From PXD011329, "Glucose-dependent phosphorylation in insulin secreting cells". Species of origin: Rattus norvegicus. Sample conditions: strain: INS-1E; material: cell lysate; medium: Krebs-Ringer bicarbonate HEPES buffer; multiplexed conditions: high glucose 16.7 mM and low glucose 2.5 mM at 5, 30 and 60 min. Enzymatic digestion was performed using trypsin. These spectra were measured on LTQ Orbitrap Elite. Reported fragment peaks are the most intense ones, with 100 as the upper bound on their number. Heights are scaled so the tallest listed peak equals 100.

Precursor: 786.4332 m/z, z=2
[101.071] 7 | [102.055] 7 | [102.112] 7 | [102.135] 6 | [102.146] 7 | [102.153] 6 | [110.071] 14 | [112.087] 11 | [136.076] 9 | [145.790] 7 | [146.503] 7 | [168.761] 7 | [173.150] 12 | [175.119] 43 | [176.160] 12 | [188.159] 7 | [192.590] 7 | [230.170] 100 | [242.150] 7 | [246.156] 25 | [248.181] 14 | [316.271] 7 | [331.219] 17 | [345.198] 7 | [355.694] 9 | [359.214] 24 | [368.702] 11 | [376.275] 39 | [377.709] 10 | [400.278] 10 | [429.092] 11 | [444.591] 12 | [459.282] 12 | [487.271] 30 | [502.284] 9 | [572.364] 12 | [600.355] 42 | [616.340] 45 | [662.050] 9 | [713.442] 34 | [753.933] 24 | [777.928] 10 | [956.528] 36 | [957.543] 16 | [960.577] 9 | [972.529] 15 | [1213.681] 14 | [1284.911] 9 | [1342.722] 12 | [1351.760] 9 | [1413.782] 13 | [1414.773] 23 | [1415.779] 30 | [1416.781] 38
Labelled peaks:
175.119: y1 +R
246.156: y2 +A
616.340: y5 +LQE
359.214: b1 +[+229.1629]-E
487.271: b2 +Q
600.355: b3 +L
713.442: b4 +I
956.528: b6 +QD
331.219: a1
459.282: a2
572.364: a3
777.928: precursor-NH3^2
101.071: Imm-Q
102.055: Imm-E
112.087: Imm-R-NH3
230.170: cleaved tag
Candidate sequences: {"[+229.1629]-EQLIQDLQEAR": "secure"}
PTMs: a TMT 6/10/11-plex tag on the N-terminus; Molecular formula: C64[13C]4H115N18[15N]O23; Calculated monoisotopic mass: 1570.8518 Da; Precursor mass error: +0.0 ppm; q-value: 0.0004; From protein: GRIP1-associated protein 1 (Gripap1, Q9JHZ4); Location: 409-419; Precursor neutral mass: 1570.852 Da; Stretches of unproven order: Q5-D6, L7-E9